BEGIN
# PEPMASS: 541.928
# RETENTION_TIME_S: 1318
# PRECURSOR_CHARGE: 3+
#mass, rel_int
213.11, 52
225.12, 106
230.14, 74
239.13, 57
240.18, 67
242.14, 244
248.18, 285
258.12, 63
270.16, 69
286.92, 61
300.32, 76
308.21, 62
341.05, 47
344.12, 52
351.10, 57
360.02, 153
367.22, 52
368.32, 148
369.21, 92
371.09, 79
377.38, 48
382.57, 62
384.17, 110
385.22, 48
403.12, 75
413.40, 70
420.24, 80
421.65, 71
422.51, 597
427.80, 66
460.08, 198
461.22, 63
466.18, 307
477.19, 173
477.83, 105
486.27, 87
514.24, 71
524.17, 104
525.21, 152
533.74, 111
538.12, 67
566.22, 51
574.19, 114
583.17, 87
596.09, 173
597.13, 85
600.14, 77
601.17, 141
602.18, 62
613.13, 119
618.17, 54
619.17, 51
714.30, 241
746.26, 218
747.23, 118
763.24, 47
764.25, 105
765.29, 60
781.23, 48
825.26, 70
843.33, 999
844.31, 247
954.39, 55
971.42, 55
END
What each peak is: y2-H2O at 230.14 | b2-H2O at 239.13 | y2 at 248.18 | b3-NH3 at 403.12 | b3 at 420.24 | y8^2+ at 422.51 | y4 at 460.08 | y4 M+1 at 461.22 | y5 at 574.19 | b10^2+ at 583.17 | b5-NH3 at 601.17 | b5-NH3 M+1 at 602.18 | b5 at 618.17 | y7 at 746.26 | y7 M+1 at 747.23 | b6-NH3 at 764.25 | b6-NH3 M+1 at 765.29 | y8 at 843.33 | y8 M+1 at 844.31
Likeliest peptide: QKYPTYPGDNPDTK (firm, 99%)
Formula: C72H106N18O25; Calculated mass: 1622.7577 Da; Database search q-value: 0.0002; Protein match: Uncharacterized protein (zpbU, S5DQ55); Measured neutral mass: 1622.762 Da; Residues the ladder does not order: Q1-Y3, P4-T5, G8-D9, P11-D12, T13-K14

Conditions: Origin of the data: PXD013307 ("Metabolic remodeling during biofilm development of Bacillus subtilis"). The sample under study is from Bacillus subtilis subsp. subtilis NCIB 3610 = ATCC 6051 = DSM 10. Sample conditions: strain: NCIB 3610; material: pellicle biofilm cells; time: 32 h. Proteolysis was carried out with trypsin. Precursors were fragmented using HCD. Fragment tolerance: 0.5 m/z.